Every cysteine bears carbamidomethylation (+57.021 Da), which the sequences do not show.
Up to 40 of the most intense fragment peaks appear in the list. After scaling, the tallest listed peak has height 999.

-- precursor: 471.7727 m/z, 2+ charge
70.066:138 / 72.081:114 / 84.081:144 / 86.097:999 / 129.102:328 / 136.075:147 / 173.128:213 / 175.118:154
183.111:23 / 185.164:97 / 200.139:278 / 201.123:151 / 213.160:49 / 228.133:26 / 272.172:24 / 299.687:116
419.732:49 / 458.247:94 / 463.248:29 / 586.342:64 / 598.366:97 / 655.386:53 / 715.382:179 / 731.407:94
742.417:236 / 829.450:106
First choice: LSSGPAAALR (very high, 99%)
Chemical formula: C40H71N13O13
Precursor error: +1.5 ppm
Explained intensity: 57%
Precursor neutral mass: 941.531 Da
Identified fragments: 70.066 immonium P, 86.097 immonium L/I, 173.128 a2, 175.118 y1, 183.111 b2-H2O, 201.123 b2, 299.687 y6²⁺, 598.366 y6, 655.386 y7, 742.417 y8, 829.450 y9

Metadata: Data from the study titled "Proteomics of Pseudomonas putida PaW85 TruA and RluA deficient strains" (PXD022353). The sample was prepared from Pseudomonas putida KT2440. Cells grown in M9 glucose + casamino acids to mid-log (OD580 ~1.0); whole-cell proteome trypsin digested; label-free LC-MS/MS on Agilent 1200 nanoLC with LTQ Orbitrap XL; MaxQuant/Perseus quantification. Sample details: strain: PaW85 (KT2440 isogenic); material: whole cells; genotype: rluA deletion; medium: M9 glucose + casamino acids; time: mid-log phase. The proteins underwent trypsin digestion. What were the spectra measured on? LTQ Orbitrap XL.